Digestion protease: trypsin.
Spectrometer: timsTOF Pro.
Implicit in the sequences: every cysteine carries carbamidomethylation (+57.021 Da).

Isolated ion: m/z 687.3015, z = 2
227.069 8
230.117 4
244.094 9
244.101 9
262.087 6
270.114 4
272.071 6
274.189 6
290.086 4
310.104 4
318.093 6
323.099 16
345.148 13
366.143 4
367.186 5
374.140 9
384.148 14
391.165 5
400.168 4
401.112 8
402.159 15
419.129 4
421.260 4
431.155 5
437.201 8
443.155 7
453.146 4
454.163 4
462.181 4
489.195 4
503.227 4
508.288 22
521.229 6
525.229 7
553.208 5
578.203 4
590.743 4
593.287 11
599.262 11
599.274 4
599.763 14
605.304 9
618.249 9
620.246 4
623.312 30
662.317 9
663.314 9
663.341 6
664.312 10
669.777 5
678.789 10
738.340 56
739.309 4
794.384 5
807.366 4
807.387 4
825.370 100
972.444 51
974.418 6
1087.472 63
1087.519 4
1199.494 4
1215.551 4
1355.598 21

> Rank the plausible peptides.
1) GTQDFSDDSFVR (0.99)

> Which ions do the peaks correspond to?
244.094 internal QD, 274.189 y2, 318.093 internal SDD, 384.148 b4-H2O, 391.165 internal QDF, 402.159 b4, 421.260 y3, 508.288 y4, 599.262 y10-H2O^2, 599.763 y10-NH3^2, 605.304 y5-H2O, 618.249 b6-H2O, 623.312 y5, 678.789 precursor-NH3^2, 738.340 y6, 807.366 y7-H2O, 825.370 y7, 972.444 y8, 1087.472 y9, 1199.494 b11, 1215.551 y10